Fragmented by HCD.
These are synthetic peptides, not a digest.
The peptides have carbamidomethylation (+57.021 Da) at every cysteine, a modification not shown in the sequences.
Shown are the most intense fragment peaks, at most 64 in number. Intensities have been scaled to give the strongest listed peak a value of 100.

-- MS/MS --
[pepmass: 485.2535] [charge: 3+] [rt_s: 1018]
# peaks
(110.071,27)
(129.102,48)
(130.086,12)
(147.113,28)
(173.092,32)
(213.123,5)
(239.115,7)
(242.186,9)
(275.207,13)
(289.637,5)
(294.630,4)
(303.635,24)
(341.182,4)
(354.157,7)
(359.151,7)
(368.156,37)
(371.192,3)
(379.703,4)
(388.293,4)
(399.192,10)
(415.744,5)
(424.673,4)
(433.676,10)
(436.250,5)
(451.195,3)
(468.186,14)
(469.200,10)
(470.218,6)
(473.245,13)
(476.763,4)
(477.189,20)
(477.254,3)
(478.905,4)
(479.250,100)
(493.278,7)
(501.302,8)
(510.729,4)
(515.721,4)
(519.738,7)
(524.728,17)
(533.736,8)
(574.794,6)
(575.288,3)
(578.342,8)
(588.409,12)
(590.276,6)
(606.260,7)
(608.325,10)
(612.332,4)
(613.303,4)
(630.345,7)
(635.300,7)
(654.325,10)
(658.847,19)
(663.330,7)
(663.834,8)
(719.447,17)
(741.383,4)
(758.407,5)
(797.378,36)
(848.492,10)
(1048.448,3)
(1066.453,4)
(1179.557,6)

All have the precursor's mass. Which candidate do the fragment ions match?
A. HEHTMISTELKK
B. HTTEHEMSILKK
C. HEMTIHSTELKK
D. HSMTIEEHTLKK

Option B. Matching b and y ions: 9 for A, 21 for B, 9 for C and 9 for D.

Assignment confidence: high, 99%
Assigned peaks: precursor-H2O+++ (479.250), y1-H2O (129.102), b6++ (368.156), y1 (147.113), Imm-H (110.071), b5++ (303.635), b8++ (477.189), y11++ (658.847), y6 (719.447), b9-H2O++ (524.728), b8-H2O++ (468.186), y2 (275.207), y5 (588.409), y1-NH3 (130.086), b7++ (433.676), b4 (469.200), b11++ (654.325), y10++ (608.325), y7 (848.492), internal-LK (242.186), b9++ (533.736), b5 (606.260), y8++ (493.278), b2 (239.115), b6-H2O++ (359.151), b10++ (590.276), b10 (1179.557), y7-H2O++ (415.744), b9 (1066.453), b7-H2O++ (424.673), b5-H2O++ (294.630), y3 (388.293), b9-H2O (1048.448), b4-H2O (451.195)